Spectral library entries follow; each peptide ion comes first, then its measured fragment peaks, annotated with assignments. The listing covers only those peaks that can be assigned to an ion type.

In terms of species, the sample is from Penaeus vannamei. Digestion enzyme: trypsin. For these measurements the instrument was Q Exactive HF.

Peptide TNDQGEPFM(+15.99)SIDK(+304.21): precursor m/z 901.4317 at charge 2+
216.098   36 "b2",
301.113   14 "int DQG",
313.112   14 "b3-H2O",
314.098   12 "b3-NH3",
331.124   40 "b3",
392.161   24 "int PFM(+15.99)",
451.316   100 "y1",
499.178   12 "b5-NH3",
566.344   58 "y2",
579.310   25 "y7^2",
628.215   12 "b6-NH3",
679.424   35 "y3",
766.463   36 "y4",
849.493   17 "y5-CH4SO",
913.487   11 "y5",
1093.613   70 "y7-CH4SO",
1157.619   49 "y7"
Probability correct: 98%

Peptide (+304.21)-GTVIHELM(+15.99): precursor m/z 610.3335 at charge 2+
102.055   5 "imm E",
110.071   100 "imm H",
166.053   36 "y1",
215.139   8 "y2-CH4SO",
249.098   5 "int HE-H2O",
267.109   20 "int HE",
279.137   18 "y2",
305.207   13 "cleaved tag",
362.180   4 "int IHE-H2O",
362.228   14 "b1",
380.191   8 "int IHE",
390.166   5 "y3-H2O",
406.746   77 "b5^2",
463.277   14 "b2",
471.268   89 "b6^2",
481.240   4 "y4-CH4SO",
527.808   12 "b7^2",
534.351   7 "a3",
544.335   7 "b3-H2O",
545.240   9 "y4",
562.344   51 "b3",
578.331   8 "prec-CH4SO^2",
647.435   6 "a4",
675.427   83 "b4",
784.492   5 "a5",
812.491   11 "b5",
913.539   6 "a6",
941.540   5 "b6"
Probability correct: 99%

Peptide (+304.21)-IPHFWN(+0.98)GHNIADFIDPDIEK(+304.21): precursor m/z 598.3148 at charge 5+
102.055   4 "imm E",
110.071   6 "imm H",
159.092   7 "imm W",
305.210   10 "cleaved tag",
326.707   12 "b3^2",
328.114   8 "int DPD",
400.241   4 "b4^2",
418.295   28 "b1",
424.158   100 "int N(+0.98)GHN",
451.317   41 "y1",
453.268   4 "y5^2",
470.240   13 "b9^3",
507.935   6 "b10^3",
531.613   4 "b11^3",
562.351   7 "y2-H2O",
569.956   33 "b12^3",
580.360   22 "y2",
618.979   3 "b13^3",
647.833   3 "b8^2",
652.408   3 "b3",
693.445   6 "y3",
695.011   4 "b15^3",
704.854   7 "b9^2",
854.431   7 "b12^2"
Probability correct: 90%

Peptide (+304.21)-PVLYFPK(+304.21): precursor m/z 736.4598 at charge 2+
136.076   36 "imm Y",
451.314   55 "y1",
473.340   9 "a2",
501.331   21 "b2",
548.368   100 "y2",
614.418   19 "b3",
695.443   19 "y3",
777.486   16 "b4",
858.496   13 "y4",
924.546   13 "b5",
971.587   19 "y5"
Probability correct: 95%

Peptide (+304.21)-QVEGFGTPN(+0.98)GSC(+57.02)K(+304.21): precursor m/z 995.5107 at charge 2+
305.209   34 "cleaved tag",
405.272   14 "a1",
433.269   100 "b1",
451.316   31 "y1",
504.345   10 "a2",
532.336   39 "b2",
611.347   8 "y2",
633.386   9 "a3",
661.381   38 "b3",
718.399   17 "b4",
755.400   64 "y4",
865.469   23 "b5",
870.426   11 "y5",
922.493   16 "b6",
949.471   7 "y6-H2O",
967.480   43 "y6",
987.000   8 "prec-NH3^2",
1005.525   11 "b7-H2O",
1023.544   21 "b7",
1125.564   7 "y8",
1235.626   20 "b9"
Probability correct: 99%

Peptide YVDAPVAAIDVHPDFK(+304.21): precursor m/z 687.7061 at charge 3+
110.072   20 "imm H",
136.076   100 "imm Y",
169.133   13 "int PV-CO",
197.129   8 "int PV",
235.144   52 "a2",
237.134   4 "int VH",
263.139   14 "b2",
268.165   14 "int APV",
339.203   12 "int APVA",
378.166   25 "b3",
451.314   40 "y1",
474.267   4 "y5^2",
567.313   7 "int PVAAID",
598.384   15 "y2",
708.897   8 "y10^2",
713.407   4 "y3",
806.961   7 "y12^2",
810.464   36 "y4",
947.522   8 "y5",
1161.619   4 "y7"
Probability correct: 99%